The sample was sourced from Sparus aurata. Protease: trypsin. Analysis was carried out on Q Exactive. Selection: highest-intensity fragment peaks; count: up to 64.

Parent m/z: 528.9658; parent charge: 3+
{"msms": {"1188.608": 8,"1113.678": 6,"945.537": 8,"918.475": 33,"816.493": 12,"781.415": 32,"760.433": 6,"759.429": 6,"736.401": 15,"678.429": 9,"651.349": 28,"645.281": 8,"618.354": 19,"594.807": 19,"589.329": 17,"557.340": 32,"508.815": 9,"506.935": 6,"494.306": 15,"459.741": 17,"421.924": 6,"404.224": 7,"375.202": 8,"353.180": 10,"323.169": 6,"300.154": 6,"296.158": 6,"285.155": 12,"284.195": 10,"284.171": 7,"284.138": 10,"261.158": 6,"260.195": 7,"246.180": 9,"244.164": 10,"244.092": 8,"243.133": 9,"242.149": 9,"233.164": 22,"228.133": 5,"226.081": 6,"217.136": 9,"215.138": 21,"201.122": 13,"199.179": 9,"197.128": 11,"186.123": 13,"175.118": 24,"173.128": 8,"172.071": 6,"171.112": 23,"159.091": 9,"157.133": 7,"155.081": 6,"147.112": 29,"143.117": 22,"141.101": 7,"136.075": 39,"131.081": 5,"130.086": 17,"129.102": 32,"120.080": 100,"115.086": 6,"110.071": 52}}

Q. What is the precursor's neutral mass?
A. (m/z − 1.00728) × 3 = 1583.876 Da.

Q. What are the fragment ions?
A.
| m/z | ion |
|---|---|
| 175.12 | y1 |
| 404.22 | y4 |
| 618.35 | y6 |
| 781.42 | y7 |
| 918.48 | y8 |
| 459.74 | y8++ |
| 1188.61 | y11 |
| 594.81 | y11++ |
| 651.35 | y12++ |
| 736.40 | y14++ |
| 171.11 | b2 |
| 284.20 | b3 |
| 143.12 | a2 |
| 285.16 | LGN internal |
| 110.07 | H immonium |
| 136.08 | Y immonium |

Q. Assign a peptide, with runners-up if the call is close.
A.
1. IGILGNVHYTLTGAR: 99%

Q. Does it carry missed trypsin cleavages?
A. None were missed.

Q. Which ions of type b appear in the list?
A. b2 and b3.

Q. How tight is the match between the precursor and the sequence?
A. A theoretical m/z of 528.9667 puts the error at -1.8 ppm.

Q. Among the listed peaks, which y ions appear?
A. y1, y4, y6, y7, y8, y11, y12 and y14.